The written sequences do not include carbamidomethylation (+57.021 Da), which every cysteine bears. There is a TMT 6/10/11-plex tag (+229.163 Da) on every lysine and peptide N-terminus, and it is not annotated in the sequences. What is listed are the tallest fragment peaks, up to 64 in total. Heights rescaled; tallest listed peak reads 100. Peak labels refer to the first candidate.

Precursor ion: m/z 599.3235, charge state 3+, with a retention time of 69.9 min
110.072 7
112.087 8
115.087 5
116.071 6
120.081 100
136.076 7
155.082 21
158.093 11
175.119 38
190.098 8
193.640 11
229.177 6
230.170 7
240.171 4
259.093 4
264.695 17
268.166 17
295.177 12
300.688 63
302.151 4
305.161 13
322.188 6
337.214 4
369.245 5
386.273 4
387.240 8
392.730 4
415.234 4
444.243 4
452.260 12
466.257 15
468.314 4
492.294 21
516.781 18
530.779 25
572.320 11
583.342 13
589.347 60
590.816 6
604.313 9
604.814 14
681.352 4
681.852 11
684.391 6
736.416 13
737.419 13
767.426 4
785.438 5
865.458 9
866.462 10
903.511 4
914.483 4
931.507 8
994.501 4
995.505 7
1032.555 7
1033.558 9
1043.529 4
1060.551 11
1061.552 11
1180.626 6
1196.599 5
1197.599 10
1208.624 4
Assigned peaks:
m/z 175.119: y1
m/z 322.188: y2
m/z 492.294: y4
m/z 589.347: y5
m/z 295.177: y5++
m/z 736.416: y6
m/z 865.458: y7
m/z 994.501: y8
m/z 1196.599: y10
m/z 386.273: b1
m/z 193.640: b1++
m/z 300.688: b3++
m/z 931.507: b6
m/z 466.257: b6++
m/z 1060.551: b7
m/z 530.779: b7++
m/z 604.313: b8++
m/z 681.352: b10++
m/z 158.093: y1-NH3
m/z 305.161: y2-NH3
m/z 572.320: y5-NH3
m/z 468.314: b2-NH3
m/z 583.342: b3-NH3
m/z 684.391: b4-NH3
m/z 785.438: b5-NH3
m/z 392.730: b5-H2O++
m/z 914.483: b6-NH3
m/z 1043.529: b7-NH3
m/z 903.511: a6
m/z 1032.555: a7
m/z 155.082: internal-PG
m/z 259.093: internal-EE
m/z 268.166: internal-PGL
m/z 302.151: internal-FPG
m/z 415.234: internal-FPGL
m/z 112.087: imm. R-NH3
m/z 120.081: imm. F
m/z 230.170: tag ion
m/z 866.462: y7 13C
m/z 1033.558: a7 13C
m/z 1061.552: b7 13C
Possible peptides:
- RVDTTEEFPGLFR - high, 99%
Mods: only the fixed ones | Monoisotopic mass: 1794.9467 Da | Mass error: +1.1 ppm | Share of listed intensity explained: 76% | Bonds covered: 10 of 12 | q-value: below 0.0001 | Residues whose order the peaks leave open: V2-D3

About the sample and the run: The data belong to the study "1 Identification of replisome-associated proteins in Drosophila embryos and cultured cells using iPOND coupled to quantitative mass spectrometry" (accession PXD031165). Species of origin: Drosophila melanogaster. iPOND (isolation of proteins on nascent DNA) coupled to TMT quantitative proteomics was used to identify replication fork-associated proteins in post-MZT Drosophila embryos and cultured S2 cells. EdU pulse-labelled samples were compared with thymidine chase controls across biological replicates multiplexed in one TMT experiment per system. Sample details: extract: iPOND streptavidin pull-down of EdU-labelled nascent chromatin; multiplexed conditions: EdU pulse and thymidine chase replicates. The peptides result from digestion with trypsin. The technique used to fragment the peptides was HCD.